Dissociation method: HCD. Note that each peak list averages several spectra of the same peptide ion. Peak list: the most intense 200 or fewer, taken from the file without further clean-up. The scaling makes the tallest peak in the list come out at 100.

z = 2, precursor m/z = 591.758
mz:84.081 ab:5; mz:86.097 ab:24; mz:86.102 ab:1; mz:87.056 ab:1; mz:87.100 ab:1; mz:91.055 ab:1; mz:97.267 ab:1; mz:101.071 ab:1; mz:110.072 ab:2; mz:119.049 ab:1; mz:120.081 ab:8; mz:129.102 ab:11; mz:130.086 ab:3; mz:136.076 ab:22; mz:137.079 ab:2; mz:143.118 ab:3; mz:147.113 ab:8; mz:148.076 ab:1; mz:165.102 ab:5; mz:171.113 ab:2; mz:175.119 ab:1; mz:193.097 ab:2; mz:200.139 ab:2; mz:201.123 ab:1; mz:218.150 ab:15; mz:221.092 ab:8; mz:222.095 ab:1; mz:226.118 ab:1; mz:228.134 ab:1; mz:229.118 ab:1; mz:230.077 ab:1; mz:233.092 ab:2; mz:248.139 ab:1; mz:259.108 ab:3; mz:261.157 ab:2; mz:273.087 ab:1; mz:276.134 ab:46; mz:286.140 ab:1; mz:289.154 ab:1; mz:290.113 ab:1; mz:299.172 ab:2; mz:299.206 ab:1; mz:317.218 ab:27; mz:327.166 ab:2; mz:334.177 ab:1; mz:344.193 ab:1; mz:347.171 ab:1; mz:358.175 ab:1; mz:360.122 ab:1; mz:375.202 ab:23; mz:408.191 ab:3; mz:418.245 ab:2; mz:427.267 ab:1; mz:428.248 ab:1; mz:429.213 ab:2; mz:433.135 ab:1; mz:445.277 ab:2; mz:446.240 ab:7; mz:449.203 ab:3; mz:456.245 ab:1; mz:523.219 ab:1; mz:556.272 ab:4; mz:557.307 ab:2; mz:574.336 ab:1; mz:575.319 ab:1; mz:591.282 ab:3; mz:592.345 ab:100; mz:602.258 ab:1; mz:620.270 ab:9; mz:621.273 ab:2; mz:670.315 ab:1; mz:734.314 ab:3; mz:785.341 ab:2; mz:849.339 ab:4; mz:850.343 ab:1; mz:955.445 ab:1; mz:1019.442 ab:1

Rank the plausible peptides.
YGIDNPDM[Oxidation]NK, probability 99%

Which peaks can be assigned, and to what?
84.08 immonium K-NH3
86.10 immonium L/I
87.06 immonium N
87.10 immonium L/I iso1
129.10 y1-H2O
130.09 y1-NH3
136.08 immonium Y
137.08 immonium Y iso1
147.11 y1
193.10 a2
221.09 b2
222.10 b2 iso1
261.16 y2
286.14 int. GID
334.18 b3
344.19 y3-CH4SO
360.12 int. PDM[Oxidation]
408.19 y3
449.20 b4
523.22 y4
556.27 y5-CH4SO
602.26 y5-H2O
620.27 y5
621.27 y5 iso1
670.32 y6-CH4SO
734.31 y6
785.34 y7-CH4SO
849.34 y7
850.34 y7 iso1
955.45 y9-CH4SO
1019.44 y9

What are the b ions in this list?
b2, b3 and b4.

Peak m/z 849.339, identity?
The peak at m/z 849.339 is assigned to y7, which represents the last 7 residues (DNPDMNK), charge 1+.